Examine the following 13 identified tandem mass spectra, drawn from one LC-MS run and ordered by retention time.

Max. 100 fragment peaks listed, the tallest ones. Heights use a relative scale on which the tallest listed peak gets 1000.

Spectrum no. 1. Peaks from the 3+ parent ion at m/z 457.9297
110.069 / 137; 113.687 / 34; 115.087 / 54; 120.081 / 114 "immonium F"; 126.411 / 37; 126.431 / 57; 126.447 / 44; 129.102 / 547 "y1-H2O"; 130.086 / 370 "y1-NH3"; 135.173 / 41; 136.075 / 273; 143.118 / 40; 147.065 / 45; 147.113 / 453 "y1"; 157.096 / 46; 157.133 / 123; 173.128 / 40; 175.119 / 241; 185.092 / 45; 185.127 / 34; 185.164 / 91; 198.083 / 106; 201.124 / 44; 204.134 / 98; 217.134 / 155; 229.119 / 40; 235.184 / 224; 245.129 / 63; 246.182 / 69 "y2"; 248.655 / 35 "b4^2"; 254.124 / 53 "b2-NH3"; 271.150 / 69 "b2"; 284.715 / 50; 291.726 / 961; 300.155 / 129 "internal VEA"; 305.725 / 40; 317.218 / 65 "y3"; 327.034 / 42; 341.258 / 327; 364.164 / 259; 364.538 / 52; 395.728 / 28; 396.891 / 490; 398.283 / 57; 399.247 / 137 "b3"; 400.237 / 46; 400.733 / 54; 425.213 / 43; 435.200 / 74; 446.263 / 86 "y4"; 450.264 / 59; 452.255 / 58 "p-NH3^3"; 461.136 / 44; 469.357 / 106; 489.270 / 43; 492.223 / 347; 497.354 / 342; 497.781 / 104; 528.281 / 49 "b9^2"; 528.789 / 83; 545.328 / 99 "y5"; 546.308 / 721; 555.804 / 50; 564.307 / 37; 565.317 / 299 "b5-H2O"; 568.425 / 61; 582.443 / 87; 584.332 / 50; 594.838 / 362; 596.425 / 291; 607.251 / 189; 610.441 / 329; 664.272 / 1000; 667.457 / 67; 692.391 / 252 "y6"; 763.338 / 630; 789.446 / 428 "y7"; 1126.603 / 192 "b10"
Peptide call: NRKPSPFVEAVK
Posterior probability: 99%
Also possible: none found
Error: +0.2 ppm | Matched intensity: 27% | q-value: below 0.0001 | Taxon: Sordaria macrospora
Looks chimeric with: RKLVIVGDGAC[+57.0215]GK/3 at m/z 458.26, with y2 204.134, y3 364.164, y4 435.200, y5 492.223, b4 497.354, y6 607.251, b5 610.441, y7 664.272, y8 763.338

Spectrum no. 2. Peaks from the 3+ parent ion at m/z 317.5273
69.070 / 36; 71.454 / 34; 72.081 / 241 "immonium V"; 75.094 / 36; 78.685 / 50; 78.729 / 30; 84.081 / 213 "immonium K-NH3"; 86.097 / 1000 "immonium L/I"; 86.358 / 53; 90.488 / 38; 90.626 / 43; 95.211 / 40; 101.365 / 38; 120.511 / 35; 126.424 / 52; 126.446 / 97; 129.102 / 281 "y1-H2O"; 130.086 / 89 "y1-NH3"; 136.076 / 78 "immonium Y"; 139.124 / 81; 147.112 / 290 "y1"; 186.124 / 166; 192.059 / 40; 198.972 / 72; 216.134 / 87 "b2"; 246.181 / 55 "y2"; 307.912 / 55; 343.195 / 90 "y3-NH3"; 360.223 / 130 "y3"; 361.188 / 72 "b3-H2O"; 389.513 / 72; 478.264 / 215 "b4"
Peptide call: SKYVINVK
Posterior probability: 98%
Also possible: none found
Error: +0.4 ppm | Matched intensity: 73% | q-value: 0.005 | Taxon: Sordaria macrospora

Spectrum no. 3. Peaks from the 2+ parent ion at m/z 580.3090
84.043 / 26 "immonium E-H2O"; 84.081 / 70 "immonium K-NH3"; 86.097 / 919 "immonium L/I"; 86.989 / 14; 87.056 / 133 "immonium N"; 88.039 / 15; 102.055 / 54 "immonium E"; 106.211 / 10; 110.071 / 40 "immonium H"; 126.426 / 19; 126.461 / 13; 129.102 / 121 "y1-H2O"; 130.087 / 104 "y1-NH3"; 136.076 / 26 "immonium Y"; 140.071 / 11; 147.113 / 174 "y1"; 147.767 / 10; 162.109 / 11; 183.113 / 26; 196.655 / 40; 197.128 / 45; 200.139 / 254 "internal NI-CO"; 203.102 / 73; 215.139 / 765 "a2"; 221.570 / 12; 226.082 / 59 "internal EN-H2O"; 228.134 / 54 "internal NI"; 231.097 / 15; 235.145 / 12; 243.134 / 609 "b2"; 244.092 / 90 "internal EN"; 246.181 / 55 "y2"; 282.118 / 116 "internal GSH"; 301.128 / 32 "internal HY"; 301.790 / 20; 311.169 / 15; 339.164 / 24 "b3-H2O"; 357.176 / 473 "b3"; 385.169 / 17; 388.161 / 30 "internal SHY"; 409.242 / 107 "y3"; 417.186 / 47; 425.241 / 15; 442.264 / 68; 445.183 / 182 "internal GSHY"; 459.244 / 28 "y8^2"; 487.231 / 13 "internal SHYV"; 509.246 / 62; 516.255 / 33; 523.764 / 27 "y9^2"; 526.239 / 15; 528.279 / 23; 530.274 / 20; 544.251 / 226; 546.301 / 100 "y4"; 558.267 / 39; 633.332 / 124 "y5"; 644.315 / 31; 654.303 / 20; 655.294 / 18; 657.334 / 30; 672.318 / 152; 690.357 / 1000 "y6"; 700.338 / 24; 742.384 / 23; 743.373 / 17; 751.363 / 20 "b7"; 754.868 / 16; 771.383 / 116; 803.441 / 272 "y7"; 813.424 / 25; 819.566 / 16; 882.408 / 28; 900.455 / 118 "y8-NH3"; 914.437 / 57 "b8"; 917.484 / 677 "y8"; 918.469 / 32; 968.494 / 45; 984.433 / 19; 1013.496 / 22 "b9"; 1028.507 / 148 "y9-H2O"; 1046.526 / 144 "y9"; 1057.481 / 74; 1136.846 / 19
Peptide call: LENIGSHYVK
Posterior probability: 99%
Also possible: none found
Error: +0.1 ppm | Matched intensity: 82% | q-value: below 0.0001 | Taxon: Sordaria macrospora

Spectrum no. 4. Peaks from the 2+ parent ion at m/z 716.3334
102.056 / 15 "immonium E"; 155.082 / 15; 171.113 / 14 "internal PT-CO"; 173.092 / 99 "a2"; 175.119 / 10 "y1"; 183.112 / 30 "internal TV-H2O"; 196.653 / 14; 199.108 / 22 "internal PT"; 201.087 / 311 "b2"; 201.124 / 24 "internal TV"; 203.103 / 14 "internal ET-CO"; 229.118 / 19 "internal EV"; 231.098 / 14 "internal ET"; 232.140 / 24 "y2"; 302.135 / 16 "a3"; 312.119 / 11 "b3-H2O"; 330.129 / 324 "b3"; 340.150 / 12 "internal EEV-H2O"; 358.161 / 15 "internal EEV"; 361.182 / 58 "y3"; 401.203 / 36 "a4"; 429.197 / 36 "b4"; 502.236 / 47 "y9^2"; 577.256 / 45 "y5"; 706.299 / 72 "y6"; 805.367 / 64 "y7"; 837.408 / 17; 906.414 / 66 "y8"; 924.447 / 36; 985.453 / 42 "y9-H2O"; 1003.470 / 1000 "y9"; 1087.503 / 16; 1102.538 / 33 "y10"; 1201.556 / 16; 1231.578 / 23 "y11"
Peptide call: AEEVPTVETDEGR
Posterior probability: 99%
Also possible: none found
Error: -0.2 ppm | Matched intensity: 96% | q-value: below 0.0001 | Taxon: Sordaria macrospora

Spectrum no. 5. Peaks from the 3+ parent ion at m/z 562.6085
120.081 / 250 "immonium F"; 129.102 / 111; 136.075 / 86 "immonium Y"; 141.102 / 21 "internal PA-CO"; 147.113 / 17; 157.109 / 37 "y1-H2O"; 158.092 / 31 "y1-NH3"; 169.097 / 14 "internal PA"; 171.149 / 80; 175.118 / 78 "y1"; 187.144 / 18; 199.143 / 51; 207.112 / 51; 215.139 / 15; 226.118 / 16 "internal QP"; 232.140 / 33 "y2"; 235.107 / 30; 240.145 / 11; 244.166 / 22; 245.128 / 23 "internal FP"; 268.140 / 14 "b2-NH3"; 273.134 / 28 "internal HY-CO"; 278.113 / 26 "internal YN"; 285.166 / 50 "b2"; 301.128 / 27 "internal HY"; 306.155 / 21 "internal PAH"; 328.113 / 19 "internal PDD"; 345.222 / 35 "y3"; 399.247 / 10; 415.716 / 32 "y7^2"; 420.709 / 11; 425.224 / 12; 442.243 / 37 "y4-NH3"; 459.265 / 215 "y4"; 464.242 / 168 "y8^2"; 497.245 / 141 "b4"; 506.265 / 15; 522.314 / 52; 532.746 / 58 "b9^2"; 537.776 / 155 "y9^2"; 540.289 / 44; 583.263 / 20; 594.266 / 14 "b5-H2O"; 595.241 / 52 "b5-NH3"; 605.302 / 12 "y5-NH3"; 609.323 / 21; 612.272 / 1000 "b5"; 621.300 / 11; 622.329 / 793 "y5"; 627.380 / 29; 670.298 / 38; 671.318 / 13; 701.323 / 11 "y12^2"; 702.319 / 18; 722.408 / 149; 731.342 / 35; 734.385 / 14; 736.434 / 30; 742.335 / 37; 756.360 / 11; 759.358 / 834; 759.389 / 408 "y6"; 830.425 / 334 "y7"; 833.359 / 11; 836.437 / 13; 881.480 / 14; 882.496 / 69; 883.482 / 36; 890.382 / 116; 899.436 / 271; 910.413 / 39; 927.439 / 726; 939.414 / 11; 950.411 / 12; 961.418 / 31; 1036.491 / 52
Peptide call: RQPDDFPAHYNLGR
Posterior probability: 99%
Also possible: none found
Error: -2.0 ppm | Matched intensity: 57% | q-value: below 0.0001 | Taxon: Sordaria macrospora
Looks chimeric with: YAGYSTC[+57.0215]FR/2 at m/z 562.75, with b2 235.107, y4 583.263, y5 670.298, y6 833.359, y7 890.382, y8 961.418

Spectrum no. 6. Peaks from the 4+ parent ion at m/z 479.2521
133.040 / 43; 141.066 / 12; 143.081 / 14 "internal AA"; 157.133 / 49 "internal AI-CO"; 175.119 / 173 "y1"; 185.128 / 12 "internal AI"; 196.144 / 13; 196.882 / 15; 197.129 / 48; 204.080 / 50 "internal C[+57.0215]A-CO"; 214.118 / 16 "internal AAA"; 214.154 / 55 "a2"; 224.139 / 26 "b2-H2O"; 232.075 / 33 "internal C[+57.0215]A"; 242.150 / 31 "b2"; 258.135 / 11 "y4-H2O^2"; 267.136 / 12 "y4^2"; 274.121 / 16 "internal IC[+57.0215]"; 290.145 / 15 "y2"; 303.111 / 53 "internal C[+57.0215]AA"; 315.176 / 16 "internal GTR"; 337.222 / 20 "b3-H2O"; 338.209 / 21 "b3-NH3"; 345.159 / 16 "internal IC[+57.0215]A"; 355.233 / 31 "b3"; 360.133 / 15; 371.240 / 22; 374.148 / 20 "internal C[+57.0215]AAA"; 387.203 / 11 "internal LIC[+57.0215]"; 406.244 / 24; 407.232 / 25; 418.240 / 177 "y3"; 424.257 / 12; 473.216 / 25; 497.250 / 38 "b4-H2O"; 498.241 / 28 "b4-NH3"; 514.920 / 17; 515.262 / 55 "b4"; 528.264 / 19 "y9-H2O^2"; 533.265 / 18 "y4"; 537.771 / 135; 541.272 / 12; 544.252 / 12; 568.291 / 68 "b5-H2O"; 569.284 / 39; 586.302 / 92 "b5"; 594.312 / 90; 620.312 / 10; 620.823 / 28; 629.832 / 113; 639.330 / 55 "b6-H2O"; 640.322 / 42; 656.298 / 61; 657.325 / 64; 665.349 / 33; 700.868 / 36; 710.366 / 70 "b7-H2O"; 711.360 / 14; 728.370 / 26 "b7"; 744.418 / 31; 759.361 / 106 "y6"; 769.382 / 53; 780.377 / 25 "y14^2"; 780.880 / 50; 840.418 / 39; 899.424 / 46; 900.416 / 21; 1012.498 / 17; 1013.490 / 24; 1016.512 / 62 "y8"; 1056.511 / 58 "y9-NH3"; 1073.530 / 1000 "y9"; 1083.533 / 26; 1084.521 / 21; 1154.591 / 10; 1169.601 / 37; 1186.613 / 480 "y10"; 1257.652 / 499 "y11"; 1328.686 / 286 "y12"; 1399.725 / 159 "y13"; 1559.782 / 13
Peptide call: QLIC[+57.0215]AAAIGTRPEDKDR
Posterior probability: 99%
Also possible: none found
Error: +0.2 ppm | Matched intensity: 75% | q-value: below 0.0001 | Taxon: Sordaria macrospora

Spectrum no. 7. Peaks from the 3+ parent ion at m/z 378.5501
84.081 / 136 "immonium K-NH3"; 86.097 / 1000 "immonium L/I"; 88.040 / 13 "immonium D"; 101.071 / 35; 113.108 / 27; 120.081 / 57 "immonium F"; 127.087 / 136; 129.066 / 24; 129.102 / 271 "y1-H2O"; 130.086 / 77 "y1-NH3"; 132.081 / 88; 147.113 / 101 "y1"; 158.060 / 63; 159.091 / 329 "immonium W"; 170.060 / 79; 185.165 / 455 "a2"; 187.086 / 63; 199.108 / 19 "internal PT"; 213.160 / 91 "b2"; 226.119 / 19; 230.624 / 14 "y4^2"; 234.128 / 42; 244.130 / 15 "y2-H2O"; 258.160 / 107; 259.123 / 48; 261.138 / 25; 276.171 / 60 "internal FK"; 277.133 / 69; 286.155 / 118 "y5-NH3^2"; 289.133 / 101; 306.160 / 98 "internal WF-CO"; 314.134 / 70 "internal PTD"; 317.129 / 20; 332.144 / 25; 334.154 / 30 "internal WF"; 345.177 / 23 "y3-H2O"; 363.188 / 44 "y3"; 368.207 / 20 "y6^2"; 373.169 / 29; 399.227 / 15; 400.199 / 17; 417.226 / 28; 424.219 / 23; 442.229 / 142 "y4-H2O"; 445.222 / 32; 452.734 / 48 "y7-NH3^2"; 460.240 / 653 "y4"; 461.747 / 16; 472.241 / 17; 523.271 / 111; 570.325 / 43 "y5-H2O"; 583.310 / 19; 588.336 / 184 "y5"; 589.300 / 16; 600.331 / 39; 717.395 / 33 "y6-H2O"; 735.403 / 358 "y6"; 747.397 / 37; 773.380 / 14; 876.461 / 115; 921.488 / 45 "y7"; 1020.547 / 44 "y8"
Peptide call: IVWFKPTDK
Posterior probability: 99%
Also possible: none found
Error: +0.3 ppm | Matched intensity: 75% | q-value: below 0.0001 | Taxon: Sordaria macrospora

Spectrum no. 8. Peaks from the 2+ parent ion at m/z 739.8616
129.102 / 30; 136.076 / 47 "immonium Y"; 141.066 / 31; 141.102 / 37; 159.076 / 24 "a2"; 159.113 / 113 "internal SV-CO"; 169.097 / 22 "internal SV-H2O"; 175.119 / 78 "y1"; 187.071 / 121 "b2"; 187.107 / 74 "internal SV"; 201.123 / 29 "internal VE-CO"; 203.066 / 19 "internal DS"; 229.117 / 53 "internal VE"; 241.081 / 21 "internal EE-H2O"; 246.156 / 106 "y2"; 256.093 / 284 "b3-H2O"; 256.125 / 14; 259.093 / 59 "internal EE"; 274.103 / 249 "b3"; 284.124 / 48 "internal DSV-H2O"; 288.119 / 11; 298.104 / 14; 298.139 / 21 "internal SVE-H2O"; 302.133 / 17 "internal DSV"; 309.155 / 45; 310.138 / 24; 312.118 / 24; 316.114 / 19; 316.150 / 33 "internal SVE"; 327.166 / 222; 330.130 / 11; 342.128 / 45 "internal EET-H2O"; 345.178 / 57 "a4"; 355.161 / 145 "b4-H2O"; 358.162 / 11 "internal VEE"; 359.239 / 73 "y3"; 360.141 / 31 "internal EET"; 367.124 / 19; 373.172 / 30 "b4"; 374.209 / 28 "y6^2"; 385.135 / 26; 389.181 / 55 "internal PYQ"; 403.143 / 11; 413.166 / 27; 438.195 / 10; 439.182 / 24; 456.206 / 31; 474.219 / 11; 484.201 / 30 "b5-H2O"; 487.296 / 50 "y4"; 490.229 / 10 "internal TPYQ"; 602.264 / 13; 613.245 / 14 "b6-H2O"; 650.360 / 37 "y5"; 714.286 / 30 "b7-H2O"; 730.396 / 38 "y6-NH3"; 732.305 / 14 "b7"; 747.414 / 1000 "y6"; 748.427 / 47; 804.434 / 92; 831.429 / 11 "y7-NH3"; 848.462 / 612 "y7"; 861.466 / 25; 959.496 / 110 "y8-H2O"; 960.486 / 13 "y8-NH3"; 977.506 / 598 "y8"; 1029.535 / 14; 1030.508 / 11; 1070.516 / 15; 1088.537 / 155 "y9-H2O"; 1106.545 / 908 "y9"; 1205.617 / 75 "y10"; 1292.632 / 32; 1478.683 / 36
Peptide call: ADSVEETPYQIAR
Posterior probability: 99%
Also possible: none found
Error: +2.5 ppm | Matched intensity: 86% | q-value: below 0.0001 | Taxon: Sordaria macrospora

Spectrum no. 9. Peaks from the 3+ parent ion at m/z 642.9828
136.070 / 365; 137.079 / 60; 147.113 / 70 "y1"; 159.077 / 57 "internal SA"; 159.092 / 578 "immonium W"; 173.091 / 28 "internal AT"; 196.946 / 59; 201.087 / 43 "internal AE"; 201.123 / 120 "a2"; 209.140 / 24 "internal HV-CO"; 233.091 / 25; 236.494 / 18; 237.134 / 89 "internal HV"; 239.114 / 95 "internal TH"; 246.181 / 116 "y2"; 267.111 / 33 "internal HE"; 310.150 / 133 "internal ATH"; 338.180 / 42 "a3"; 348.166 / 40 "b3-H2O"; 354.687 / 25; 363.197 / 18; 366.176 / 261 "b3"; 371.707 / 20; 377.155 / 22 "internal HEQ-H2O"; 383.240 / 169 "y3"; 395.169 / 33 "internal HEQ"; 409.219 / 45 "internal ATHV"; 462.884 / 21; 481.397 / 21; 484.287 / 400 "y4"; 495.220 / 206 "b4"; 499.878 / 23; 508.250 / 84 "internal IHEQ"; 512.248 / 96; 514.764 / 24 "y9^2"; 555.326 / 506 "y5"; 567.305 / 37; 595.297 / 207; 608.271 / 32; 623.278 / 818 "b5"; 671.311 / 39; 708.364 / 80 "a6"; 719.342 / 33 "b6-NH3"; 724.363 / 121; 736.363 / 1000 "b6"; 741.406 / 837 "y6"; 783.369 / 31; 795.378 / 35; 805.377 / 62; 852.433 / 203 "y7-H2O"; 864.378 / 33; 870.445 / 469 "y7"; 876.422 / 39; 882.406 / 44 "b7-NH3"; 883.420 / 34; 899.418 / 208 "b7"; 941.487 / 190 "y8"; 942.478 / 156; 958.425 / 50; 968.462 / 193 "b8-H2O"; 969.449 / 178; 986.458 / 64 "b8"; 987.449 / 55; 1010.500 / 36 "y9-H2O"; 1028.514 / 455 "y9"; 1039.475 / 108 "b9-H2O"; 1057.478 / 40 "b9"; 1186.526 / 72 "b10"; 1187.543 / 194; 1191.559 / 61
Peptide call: DIHEQLYSAEWATHVK
Posterior probability: 99%
Also possible: none found
Error: -0.3 ppm | Matched intensity: 79% | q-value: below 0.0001 | Taxon: Sordaria macrospora

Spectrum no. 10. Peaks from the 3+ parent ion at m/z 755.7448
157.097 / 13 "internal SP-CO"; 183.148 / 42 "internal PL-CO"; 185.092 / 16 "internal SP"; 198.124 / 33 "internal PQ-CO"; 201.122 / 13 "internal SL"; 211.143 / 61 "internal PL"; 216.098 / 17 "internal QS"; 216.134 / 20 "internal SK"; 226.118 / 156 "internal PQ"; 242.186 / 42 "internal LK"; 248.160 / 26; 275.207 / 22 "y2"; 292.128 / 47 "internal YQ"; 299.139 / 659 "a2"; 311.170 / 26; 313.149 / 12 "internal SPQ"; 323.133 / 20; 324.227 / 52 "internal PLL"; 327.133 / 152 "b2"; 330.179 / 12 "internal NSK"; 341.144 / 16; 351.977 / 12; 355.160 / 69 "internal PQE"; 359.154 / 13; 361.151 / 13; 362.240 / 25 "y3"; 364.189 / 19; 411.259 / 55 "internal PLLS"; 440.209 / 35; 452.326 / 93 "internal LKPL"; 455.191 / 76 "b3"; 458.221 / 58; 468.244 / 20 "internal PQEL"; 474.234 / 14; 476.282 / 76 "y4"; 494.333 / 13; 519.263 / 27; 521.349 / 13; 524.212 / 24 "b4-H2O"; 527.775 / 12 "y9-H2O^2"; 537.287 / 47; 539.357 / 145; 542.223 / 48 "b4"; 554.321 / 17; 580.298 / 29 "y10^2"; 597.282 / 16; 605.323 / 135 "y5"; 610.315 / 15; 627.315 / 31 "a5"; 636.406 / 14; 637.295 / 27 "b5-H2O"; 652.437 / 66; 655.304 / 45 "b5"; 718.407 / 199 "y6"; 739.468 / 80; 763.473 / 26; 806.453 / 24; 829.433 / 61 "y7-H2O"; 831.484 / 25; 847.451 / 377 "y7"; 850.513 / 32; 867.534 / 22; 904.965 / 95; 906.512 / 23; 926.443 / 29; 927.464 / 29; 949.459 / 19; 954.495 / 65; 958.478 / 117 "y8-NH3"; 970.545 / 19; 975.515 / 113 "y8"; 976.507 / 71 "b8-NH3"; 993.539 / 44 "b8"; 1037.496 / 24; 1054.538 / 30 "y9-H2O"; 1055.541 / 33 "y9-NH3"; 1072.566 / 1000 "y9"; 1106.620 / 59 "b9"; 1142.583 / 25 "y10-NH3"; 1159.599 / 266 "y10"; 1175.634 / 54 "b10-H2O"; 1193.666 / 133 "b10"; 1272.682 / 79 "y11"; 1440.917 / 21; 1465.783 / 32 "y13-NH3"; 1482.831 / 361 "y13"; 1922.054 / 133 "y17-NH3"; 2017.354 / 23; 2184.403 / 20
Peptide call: YYQSLKPLLSPQELENSKK
Posterior probability: 99%
Also possible: none found
Error: +3.2 ppm | Matched intensity: 82% | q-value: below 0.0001 | Taxon: Sordaria macrospora

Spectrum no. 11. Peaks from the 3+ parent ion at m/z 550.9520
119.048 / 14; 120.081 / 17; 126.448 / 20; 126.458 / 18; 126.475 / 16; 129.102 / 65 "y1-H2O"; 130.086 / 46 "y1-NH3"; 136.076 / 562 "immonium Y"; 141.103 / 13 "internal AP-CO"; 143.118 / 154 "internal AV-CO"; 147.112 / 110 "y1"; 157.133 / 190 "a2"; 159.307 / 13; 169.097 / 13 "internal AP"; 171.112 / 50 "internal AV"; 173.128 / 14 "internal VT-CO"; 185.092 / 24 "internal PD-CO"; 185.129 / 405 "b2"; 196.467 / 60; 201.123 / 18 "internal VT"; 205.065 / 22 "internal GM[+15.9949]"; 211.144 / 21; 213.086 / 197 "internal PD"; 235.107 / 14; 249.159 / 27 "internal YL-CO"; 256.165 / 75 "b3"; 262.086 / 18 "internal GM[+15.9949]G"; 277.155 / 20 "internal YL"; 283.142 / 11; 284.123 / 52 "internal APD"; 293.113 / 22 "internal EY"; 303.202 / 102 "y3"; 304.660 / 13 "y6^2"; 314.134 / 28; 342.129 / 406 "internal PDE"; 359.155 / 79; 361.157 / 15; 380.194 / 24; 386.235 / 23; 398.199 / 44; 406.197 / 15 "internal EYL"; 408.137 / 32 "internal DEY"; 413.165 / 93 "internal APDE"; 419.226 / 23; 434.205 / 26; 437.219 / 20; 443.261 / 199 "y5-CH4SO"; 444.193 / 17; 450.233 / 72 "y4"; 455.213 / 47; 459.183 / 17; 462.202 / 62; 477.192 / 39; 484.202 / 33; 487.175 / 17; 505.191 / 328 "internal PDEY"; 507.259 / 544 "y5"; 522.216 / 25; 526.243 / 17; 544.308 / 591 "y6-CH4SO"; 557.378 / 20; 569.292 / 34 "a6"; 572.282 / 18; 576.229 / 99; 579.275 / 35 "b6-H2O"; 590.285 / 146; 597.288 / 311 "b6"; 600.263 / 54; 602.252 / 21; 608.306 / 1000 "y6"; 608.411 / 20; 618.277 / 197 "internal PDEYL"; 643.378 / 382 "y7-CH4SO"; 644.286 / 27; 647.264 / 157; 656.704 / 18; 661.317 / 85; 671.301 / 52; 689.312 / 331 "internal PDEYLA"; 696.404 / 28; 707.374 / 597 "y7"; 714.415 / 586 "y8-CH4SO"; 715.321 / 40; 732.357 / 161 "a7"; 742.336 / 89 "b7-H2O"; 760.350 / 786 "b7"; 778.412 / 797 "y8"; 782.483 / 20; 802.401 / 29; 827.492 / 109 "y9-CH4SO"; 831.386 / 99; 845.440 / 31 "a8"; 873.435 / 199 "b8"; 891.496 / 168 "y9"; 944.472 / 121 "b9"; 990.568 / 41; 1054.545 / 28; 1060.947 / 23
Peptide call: IAAPDEYLAVTGM[+15.9949]GVK
Posterior probability: 99%
Also possible: none found
Error: +0.4 ppm | Matched intensity: 85% | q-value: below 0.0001 | Taxon: Sordaria macrospora

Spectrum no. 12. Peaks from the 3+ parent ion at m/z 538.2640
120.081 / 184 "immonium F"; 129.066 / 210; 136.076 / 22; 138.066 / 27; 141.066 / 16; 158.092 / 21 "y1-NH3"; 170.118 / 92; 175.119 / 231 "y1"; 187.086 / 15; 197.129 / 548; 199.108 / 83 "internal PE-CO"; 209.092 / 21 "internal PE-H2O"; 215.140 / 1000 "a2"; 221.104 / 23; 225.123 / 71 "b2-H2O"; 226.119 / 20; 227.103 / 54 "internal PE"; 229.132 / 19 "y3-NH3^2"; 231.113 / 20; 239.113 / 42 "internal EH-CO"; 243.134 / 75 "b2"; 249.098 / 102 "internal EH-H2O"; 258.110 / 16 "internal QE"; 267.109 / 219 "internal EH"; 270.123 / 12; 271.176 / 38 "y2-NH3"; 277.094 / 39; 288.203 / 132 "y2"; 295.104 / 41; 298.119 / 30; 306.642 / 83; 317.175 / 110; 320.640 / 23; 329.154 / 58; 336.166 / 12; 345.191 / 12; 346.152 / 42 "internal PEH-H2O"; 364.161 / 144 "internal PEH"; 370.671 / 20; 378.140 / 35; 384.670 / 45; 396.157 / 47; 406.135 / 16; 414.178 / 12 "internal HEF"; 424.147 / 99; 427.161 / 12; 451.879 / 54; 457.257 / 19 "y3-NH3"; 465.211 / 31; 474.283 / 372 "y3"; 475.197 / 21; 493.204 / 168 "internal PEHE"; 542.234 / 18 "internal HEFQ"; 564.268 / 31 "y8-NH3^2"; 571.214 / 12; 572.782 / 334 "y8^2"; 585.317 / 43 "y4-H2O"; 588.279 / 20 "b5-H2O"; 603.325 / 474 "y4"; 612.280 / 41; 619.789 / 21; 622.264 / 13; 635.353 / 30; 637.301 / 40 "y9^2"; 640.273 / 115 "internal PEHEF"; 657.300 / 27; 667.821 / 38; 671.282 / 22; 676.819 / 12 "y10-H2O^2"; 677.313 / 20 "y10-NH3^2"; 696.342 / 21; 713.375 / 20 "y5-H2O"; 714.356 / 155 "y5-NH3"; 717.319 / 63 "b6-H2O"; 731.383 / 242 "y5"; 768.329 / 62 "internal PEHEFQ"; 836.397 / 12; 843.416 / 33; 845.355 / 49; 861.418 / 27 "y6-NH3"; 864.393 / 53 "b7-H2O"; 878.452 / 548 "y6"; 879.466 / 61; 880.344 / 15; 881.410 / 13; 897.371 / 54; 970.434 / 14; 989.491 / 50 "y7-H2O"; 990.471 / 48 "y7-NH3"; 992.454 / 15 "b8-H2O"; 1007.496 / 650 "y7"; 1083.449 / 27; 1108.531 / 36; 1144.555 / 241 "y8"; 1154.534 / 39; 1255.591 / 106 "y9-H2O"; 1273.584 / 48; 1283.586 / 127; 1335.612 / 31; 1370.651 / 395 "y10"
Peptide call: EIPEHEFQEWLR
Posterior probability: 99%
Also possible: none found
Error: +1.2 ppm | Matched intensity: 73% | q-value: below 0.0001 | Taxon: Sordaria macrospora

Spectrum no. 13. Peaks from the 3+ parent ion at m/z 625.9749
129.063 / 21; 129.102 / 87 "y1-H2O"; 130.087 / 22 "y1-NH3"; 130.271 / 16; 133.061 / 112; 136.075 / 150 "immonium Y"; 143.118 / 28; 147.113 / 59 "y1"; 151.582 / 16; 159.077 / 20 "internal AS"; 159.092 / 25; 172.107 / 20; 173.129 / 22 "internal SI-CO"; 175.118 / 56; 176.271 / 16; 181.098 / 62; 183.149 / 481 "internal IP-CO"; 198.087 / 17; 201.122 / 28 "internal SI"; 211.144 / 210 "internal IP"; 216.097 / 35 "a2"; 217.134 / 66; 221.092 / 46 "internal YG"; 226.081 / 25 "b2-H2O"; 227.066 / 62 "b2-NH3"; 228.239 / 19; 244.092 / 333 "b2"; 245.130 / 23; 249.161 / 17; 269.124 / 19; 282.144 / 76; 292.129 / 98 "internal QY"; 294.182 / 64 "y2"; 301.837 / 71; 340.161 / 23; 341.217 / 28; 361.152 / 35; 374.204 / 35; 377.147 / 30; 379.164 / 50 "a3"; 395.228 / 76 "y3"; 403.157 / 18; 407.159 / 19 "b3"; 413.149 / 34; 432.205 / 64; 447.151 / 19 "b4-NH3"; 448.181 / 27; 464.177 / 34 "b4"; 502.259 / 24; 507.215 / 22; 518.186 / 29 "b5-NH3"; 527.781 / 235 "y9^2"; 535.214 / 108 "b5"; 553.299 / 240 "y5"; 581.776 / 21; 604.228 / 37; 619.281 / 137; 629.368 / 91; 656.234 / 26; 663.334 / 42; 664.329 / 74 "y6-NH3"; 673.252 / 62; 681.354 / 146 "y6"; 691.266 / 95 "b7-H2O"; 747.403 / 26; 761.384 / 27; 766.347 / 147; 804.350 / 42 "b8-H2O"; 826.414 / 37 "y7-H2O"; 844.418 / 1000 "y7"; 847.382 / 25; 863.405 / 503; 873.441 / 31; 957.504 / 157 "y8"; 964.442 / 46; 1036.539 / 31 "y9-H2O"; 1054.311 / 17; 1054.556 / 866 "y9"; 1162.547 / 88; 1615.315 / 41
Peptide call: DQYGASSIPIYQSATFK
Posterior probability: 99%
Also possible: none found
Error: -1.2 ppm | Matched intensity: 68% | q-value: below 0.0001 | Taxon: Sordaria macrospora

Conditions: The biological source of the sample is Sordaria macrospora. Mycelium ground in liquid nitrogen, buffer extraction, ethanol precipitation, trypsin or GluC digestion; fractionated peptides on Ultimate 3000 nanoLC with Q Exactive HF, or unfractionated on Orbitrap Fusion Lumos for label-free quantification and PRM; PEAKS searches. Recorded for this sample: strain: R19027 (wild type); genotype: wild type; genome: PRJNA391581; material: mycelium; time: 7 days; medium: BMM liquid medium; method: trypsin digestion, pH 8. Proteolytic enzyme: trypsin.